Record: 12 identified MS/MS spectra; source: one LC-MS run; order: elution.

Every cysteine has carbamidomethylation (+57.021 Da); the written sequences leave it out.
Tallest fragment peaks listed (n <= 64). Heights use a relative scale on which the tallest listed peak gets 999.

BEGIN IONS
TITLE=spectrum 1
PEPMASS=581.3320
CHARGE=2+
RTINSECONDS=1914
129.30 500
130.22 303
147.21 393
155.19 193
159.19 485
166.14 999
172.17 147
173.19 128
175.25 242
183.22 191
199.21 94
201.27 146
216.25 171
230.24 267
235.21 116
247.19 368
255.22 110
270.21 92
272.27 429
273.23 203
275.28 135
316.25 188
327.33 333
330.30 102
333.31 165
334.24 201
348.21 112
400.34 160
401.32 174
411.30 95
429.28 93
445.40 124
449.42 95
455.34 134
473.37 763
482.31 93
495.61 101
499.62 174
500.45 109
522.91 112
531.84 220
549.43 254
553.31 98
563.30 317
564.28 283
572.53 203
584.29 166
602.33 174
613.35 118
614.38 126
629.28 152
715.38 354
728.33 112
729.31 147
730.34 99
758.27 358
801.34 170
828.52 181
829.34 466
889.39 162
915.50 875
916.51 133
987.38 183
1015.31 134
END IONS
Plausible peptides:
#1 VM[Oxidation]SLLEPTKK: 99%
Bond coverage: 8 of 9
Order not fixed by the main ion series: P7-T8
Fragment matches:
y8 915.50
y4 473.37
y1 147.21
b2 247.19
y6 715.38
y9++ 531.84
p-H2O++ 572.53
b3 334.24
b3-H2O 316.25
y7 828.52
y5 602.33
y2 275.28
y4-H2O 455.34
y8 iso1 916.51
b4-H2O 429.28

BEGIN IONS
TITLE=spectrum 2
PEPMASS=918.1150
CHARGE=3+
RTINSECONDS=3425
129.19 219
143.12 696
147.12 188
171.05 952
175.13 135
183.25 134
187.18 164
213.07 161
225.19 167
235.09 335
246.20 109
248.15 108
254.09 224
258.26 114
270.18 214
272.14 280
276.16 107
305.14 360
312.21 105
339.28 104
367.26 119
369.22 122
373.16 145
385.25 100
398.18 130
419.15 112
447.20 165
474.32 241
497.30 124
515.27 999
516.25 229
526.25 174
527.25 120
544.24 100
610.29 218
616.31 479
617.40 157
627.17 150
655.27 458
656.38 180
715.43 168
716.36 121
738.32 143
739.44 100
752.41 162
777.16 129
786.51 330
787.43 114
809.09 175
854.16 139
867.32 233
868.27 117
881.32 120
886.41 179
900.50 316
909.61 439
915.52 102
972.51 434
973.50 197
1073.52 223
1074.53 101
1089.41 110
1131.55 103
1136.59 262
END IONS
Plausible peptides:
#1 AVVPDPHYQEPGNM[Oxidation]QTGEAVTPIGTK: 99%
Bond coverage: 14 of 25
Order not fixed by the main ion series: A1-V2, D5-E10, P11-Q15, P22-I23
Fragment matches:
y5 515.27
b2 171.05
a2 143.12
y6 616.31
y10 972.51
y3 305.14
y8 786.51
y5 iso1 516.25
y11 1073.52
b3 270.18
y10 iso1 973.50
y1 147.12
y16++ 809.09
y7 715.43
y5-H2O 497.30
b4 367.26
y5++ 258.26
y8 iso1 787.43
y2 248.15
y9 915.52
y11 iso1 1074.53

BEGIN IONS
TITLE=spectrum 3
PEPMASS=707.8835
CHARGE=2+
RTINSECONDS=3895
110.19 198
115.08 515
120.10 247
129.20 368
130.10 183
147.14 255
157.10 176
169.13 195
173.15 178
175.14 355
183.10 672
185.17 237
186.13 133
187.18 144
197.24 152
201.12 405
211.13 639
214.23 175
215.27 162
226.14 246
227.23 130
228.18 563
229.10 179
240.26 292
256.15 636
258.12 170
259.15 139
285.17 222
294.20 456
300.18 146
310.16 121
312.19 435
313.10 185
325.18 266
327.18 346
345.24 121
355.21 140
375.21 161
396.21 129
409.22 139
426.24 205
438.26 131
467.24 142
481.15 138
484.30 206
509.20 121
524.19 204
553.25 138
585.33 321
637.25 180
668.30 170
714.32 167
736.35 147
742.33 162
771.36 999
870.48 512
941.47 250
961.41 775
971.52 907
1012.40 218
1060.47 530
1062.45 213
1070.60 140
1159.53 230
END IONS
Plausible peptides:
#1 AAPLTPQVIDDFK: 99%
Bond coverage: 9 of 12
Order not fixed by the main ion series: A1-P3, P6-Q7
Fragment matches:
y8 961.41
a2 115.08
y2 294.20
y1-H2O 129.20
b3 240.26
a4 325.18
y1 147.14
imm. F 120.10
y9 1062.45
a5 426.24
y4 524.19
y5 637.25
y6 736.35
y3 409.22

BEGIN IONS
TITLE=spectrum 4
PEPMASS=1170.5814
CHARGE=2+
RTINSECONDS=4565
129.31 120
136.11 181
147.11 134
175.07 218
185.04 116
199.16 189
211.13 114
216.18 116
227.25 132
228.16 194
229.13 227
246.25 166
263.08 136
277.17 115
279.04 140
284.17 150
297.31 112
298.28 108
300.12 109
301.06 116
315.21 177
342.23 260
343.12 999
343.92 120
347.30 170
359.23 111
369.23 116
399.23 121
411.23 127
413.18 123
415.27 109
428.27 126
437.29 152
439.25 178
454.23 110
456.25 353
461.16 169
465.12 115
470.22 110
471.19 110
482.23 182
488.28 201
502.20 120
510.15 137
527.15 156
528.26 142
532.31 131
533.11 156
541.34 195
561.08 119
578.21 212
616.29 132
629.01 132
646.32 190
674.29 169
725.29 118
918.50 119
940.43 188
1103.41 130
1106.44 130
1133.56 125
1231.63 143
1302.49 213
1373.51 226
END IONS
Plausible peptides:
#1 LNDLLAYDSTTNTGNMQELVK: 90%
Bond coverage: 10 of 20
Order not fixed by the main ion series: L1-N2, L5-T10, N12-M16
Fragment matches:
b3 343.12
b4 456.25
y3-NH3 342.23
y2-NH3 229.13
y4 488.28
a5 541.34
b2 228.16
imm. Y 136.11
b4-NH3 439.25
a3 315.21
y2 246.25
y1 147.11
y5 616.29
b10 1106.44
a4 428.27
y10 1133.56
y8 or b8 918.50
b2-NH3 211.13
y3 359.23

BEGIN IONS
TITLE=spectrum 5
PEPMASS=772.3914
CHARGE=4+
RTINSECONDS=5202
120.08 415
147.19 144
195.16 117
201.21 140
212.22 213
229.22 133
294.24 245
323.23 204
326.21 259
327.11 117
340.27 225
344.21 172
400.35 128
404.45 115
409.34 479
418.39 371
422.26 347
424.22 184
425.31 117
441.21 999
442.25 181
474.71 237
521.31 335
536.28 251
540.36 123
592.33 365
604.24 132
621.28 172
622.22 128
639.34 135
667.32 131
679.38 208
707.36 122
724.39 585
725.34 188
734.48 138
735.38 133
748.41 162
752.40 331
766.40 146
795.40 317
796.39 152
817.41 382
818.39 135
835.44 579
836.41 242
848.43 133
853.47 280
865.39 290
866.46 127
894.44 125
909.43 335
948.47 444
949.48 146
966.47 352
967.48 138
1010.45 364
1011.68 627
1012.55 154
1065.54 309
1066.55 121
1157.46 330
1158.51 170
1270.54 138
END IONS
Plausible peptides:
#1 GHQVVASSSLVPNNDPTLLFTNAGMNQFK: 99%
Bond coverage: 19 of 28
Order not fixed by the main ion series: G1-H2, P12-L18, N26-Q27
Fragment matches:
y18++ 1011.68
y6 724.39
b9-H2O 835.44
b10-H2O 948.47
imm. F 120.08
b6 592.33
y9 1010.45
b10 966.47
y3 or b4 422.26
y8 909.43
b5 521.31
y10 1157.46
y7 795.40
b11 1065.54
b9 853.47
y4 536.28
y2 294.24
b7++ 340.27
b7 679.38
b3 323.23
y6 iso1 725.34
y10 iso1 1158.51
b8-H2O 748.41
y7 iso1 796.39
b8 766.40
y1 147.19
y11 1270.54
b10 iso1 967.48
y5 667.32
y6-NH3 707.36
b11 iso1 1066.55
b2 195.16

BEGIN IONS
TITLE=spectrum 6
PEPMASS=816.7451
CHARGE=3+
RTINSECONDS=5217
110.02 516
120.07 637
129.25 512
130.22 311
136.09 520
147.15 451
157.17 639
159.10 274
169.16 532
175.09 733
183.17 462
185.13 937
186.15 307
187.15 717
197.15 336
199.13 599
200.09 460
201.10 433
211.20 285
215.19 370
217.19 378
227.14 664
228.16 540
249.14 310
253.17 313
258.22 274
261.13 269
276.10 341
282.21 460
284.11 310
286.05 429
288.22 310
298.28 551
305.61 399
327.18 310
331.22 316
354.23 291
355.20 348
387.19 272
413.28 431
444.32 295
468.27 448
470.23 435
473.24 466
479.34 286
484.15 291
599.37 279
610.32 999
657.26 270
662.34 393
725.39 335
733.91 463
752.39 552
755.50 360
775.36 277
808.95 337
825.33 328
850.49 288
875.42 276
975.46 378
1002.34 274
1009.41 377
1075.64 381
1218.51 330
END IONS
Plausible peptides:
#1 LALM[Oxidation]NCLLHDIEGNLDHGGAIR: 99%
Bond coverage: 12 of 21
Order not fixed by the main ion series: L1-A2, N5-L7, H9-D10, I11-E12, G13-L15, G18-A20
Fragment matches:
y6 610.32
b2 185.13
y1 175.09
a2 or y1-H2O 157.17
y14++ 752.39
b3 298.28
imm. H 110.02
y5 473.24
y10 1009.41
y20+++ 755.50
y15++ 808.95
y7 725.39
y2 288.22
b10++ 599.37
y18++ 1002.34

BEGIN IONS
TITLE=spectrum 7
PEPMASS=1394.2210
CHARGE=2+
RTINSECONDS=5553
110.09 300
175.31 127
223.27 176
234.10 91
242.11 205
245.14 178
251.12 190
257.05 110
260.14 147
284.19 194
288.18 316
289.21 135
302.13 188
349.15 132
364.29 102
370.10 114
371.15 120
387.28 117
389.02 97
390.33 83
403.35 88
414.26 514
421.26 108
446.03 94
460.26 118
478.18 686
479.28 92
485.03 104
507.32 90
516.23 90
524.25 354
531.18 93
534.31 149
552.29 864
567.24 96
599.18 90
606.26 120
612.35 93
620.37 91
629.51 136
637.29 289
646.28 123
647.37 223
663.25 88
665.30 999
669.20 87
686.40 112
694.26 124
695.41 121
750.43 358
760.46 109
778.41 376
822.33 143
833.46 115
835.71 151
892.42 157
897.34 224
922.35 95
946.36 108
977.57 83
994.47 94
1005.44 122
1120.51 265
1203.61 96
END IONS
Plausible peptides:
#1 STLLHLLGGLDTPTSGDVIFSGQPM[Oxidation]SK: 99%
Bond coverage: 11 of 26
Order not fixed by the main ion series: S1-L3, L4-H5, L10-D11, T12-I19, F20-S21, P24-M25, S26-K27
Fragment matches:
b6 665.30
b5 552.29
y4 478.18
b7 778.41
y7 or a7 750.43
a5 524.25
imm. H 110.09
a6 637.29
b11 1120.51
y8 897.34
b6-H2O 647.37
b3-H2O 284.19
b3 302.13
b9 892.42
b5-H2O 534.31
y6-NH3 646.28
y20++ or b10 1005.44
y5 606.26
a4 387.28
b7-H2O 760.46
b12-H2O 1203.61
y4 iso1 479.28
y2 234.10
y6 663.25
a10 977.57

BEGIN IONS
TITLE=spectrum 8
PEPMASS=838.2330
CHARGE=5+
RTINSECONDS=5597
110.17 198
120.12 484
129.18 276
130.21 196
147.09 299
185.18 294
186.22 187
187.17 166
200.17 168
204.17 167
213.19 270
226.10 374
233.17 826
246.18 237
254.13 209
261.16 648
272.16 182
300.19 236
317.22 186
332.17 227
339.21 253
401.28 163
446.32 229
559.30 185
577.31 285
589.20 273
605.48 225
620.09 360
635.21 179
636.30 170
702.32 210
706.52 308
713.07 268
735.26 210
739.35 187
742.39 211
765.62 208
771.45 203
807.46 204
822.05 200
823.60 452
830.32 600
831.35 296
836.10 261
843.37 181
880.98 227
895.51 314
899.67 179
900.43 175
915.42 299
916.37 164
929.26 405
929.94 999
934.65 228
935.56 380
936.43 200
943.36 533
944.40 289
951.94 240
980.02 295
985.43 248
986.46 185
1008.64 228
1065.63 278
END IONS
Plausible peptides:
#1 LFAQGATLDLTHPHVMGILNVTPDSFSDGGAHNTLIEAVK: 90%
Bond coverage: 16 of 39
Order not fixed by the main ion series: L1-F2, Q4-G17, T22-P23, S25-F26, S27-D28, G29-L35
Fragment matches:
a2 233.17
b2 261.16
imm. F 120.12
y16++ 823.60
b17++ 895.51
y14++ 706.52
y1 147.09
y19++ 980.02
b20++ 1065.63
y1-H2O 129.18
b18++ 951.94
y2 246.18
y3-NH3 300.19
y4 446.32
b19++ 1008.64
b3 332.17
y17++ 880.98
y12++ 605.48
imm. H 110.17
y3 317.22
y5 559.30

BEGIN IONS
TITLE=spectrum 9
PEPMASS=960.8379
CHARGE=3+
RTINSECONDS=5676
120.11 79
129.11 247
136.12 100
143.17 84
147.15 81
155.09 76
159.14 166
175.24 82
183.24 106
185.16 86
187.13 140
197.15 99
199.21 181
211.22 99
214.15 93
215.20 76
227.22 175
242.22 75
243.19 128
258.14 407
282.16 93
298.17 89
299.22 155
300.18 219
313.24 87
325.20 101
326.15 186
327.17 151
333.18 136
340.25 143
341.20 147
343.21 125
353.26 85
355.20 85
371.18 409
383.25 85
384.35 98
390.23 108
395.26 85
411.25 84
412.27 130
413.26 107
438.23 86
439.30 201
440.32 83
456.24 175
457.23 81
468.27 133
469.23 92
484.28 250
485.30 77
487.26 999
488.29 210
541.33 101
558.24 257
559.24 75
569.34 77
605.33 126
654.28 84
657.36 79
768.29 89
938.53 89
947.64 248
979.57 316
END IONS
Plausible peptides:
#1 AGELLLGVGIPLEQHYGLM[Oxidation]SEVAPGWK: 90%
Bond coverage: 12 of 26
Order not fixed by the main ion series: A1-G2, L6-G7, V8-I10, P11-E21
Fragment matches:
y4 487.26
b4 371.18
b3 258.14
y17++ 979.57
y5 558.24
b5 484.28
b2 129.11
y4 iso1 488.29
a5 456.24
imm. W 159.14
y2 333.18
a4 343.21
y3 390.23
imm. Y 136.12
b7 654.28
y1 147.15
y6 657.36
a6 569.34
b5 iso1 485.30
y5 iso1 559.24

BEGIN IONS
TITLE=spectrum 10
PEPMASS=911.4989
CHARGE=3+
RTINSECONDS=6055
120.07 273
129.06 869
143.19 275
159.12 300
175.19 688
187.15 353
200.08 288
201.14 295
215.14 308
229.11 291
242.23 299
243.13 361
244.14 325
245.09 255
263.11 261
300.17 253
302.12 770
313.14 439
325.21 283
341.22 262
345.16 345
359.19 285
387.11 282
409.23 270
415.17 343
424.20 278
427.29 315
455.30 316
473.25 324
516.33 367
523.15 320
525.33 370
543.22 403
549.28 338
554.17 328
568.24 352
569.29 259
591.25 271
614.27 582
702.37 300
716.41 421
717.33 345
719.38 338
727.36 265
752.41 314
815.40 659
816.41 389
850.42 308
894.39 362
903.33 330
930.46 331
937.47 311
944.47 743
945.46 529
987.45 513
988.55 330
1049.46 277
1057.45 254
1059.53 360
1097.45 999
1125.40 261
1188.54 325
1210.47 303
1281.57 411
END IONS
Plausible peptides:
#1 GIKPPTIINDVAVNGDAIEVAELIDR: 90%
Bond coverage: 8 of 25
Order not fixed by the main ion series: G1-I2, K3-D10, V11-A17, A21-E22, L23-D25
Fragment matches:
y8 944.47
y1 175.19
y7 815.40
y8 iso1 945.46
y6 716.41
y24++ 1281.57
y7 iso1 816.41
b10++ 525.33
y4 516.33
y6++ 359.19
a2 143.19
y9 1057.45

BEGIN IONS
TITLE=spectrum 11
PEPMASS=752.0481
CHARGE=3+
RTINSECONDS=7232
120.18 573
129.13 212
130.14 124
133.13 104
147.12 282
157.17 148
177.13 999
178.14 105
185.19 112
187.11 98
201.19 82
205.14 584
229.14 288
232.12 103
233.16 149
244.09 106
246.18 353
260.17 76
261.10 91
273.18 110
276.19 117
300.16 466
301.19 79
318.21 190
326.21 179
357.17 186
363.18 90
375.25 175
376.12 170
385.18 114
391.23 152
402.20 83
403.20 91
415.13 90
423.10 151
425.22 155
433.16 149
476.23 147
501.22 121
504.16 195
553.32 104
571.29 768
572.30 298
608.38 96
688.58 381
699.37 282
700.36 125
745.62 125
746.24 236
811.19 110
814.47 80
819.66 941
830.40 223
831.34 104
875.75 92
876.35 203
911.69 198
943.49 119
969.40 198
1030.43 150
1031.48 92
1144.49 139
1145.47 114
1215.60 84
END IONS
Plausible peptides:
#1 GFLDAIFDCANSLMKPVEVK: 99%
Bond coverage: 15 of 19
Order not fixed by the main ion series: G1-F2, F7-D8, N11-S12, P16-V17
Fragment matches:
a2 177.13
y14++ 819.66
y5 571.29
b2 205.14
imm. F 120.18
b3-H2O 300.16
y12++ 688.58
y2 246.18
y5 iso1 572.30
y2-NH3 229.14
y6 699.37
y1 147.12
y7 830.40
y1-H2O 129.13
y16++ 911.69
b5 504.16
b3 318.21
y3-H2O 357.17
y3 375.25
b4 433.16
a5 476.23
y10 1144.49
y6 iso1 700.36
y8 943.49
y10 iso1 1145.47
y5-H2O 553.32
y7 iso1 831.34
b2-H2O 187.11
y11++ 608.38
y11 1215.60

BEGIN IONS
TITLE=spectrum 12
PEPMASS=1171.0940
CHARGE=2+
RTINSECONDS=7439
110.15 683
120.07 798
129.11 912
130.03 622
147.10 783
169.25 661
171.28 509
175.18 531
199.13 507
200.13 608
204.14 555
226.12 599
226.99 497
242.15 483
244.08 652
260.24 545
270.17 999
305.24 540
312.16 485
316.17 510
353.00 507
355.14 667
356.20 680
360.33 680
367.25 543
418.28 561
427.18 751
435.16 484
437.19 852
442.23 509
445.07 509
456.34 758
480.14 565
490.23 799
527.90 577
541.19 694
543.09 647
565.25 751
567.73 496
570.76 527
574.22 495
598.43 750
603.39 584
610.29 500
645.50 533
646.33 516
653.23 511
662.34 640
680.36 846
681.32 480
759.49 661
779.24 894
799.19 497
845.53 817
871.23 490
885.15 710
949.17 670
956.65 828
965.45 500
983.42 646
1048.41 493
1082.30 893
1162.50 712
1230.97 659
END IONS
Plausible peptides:
#1 ETVDFYDLKGDLEAVLDLTGK: 90%
Bond coverage: 6 of 20
Order not fixed by the main ion series: E1-D4, F5-L8, K9-D17
Fragment matches:
y1-H2O 129.11
imm. F 120.07
y1 147.10
b4-H2O 427.18
p-H2O++ 1162.50
y17++ 949.17
b8 983.42
y4 418.28
y2 204.14
y3 305.24
b4 445.07
b8-H2O 965.45
b5-H2O 574.22
b3-H2O 312.16

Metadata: The sample originates from Salmonella phage SPN3US. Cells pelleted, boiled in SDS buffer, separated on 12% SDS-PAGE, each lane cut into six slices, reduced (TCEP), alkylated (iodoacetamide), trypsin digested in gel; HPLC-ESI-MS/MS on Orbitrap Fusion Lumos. Sample details: material: cells; medium: M9CA medium with glucose. Protein cleavage by trypsin. Instrument | Orbitrap Fusion Lumos. Low-resolution MS/MS; allow 0.5 m/z on fragment masses.